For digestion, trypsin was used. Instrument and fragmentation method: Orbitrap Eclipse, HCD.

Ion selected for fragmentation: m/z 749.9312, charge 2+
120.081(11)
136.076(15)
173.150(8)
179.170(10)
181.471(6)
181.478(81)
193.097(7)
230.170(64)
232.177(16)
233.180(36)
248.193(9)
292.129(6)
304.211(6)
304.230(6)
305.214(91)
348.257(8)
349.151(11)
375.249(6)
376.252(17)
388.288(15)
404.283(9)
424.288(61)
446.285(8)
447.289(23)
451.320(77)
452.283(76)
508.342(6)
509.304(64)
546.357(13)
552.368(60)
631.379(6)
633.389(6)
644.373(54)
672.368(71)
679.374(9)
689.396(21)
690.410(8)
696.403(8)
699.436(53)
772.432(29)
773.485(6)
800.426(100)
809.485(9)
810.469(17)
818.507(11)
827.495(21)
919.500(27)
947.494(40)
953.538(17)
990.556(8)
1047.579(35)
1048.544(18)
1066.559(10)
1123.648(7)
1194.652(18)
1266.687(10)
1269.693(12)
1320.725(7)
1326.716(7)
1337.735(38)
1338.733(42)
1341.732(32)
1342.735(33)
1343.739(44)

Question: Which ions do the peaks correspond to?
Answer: {"y1 +K(tmtpro)": 451.320, "y2 +T": 552.368, "y3 +F": 699.436, "y4 +Q": 827.495, "y5 +Y": 990.556, "y6 +G": 1047.579, "b1 +(tmtpro)-F": 452.283, "b2 +G": 509.304, "b3 +Y": 672.368, "b4 +Q": 800.426, "b5 +F": 947.494, "b6 +T": 1048.544, "y4-H2O": 809.485, "y4-NH3": 810.469, "a1": 424.288, "a3": 644.373, "a4": 772.432, "a5": 919.500, "internal YQ": 292.129, "internal GYQ": 349.151, "immonium F": 120.081, "immonium Y": 136.076, "whole tag": 305.214}

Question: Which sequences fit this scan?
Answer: (tmtpro)-FGYQFTK(tmtpro)
Confidence in the match: 99%

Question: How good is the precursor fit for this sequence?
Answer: By calculation the m/z is 749.9311, which means an error of +0.1 ppm.

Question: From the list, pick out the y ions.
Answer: y1, y2, y3, y4, y5 and y6.